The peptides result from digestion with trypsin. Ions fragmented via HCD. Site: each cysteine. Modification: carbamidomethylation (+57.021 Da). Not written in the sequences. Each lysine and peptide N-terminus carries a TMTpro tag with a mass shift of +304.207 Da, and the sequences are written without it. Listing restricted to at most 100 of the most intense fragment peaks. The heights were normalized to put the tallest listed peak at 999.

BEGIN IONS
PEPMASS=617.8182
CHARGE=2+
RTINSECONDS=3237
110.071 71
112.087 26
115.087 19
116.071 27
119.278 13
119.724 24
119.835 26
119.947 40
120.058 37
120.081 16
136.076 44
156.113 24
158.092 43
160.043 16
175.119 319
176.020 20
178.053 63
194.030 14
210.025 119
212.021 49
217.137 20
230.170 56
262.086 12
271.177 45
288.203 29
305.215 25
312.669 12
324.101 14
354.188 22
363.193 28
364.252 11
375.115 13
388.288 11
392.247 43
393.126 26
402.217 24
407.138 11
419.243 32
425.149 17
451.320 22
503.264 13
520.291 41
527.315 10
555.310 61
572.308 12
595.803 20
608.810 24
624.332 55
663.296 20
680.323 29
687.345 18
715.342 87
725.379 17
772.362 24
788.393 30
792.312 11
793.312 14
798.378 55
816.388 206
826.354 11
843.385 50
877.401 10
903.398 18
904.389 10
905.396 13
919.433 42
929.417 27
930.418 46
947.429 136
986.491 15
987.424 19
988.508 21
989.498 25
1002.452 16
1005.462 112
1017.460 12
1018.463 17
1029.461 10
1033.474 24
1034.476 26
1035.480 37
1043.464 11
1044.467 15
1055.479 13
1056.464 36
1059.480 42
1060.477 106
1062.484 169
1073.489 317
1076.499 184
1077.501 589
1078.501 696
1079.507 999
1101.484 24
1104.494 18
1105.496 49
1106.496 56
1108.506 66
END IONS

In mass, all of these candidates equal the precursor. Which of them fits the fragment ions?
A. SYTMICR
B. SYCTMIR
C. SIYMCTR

The answer is B.

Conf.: high
Ion assignments: 112.087 [Imm-R-NH3]; 136.076 [Imm-Y]; 158.092 [y1-NH3]; 175.119 [y1]; 271.177 [y2-NH3]; 288.203 [y2]; 305.215 [cleaved tag]; 364.252 [a1]; 375.115 [int(CTM-H2O)]; 392.247 [b1]; 393.126 [int(CTM)]; 402.217 [y3-NH3]; 407.138 [int(YCT-H2O)]; 419.243 [y3]; 425.149 [int(YCT)]; 503.264 [y4-NH3]; 520.291 [y4]; 527.315 [a2]; 555.310 [b2]; 608.810 [precursor-H2O 2+]; 663.296 [y5-NH3]; 680.323 [y5]; 687.345 [a3]; 715.342 [b3]; 788.393 [a4]; 798.378 [b4-H2O]; 816.388 [b4]; 826.354 [y6-NH3]; 843.385 [y6]; 919.433 [a5]; 929.417 [b5-H2O]; 947.429 [b5]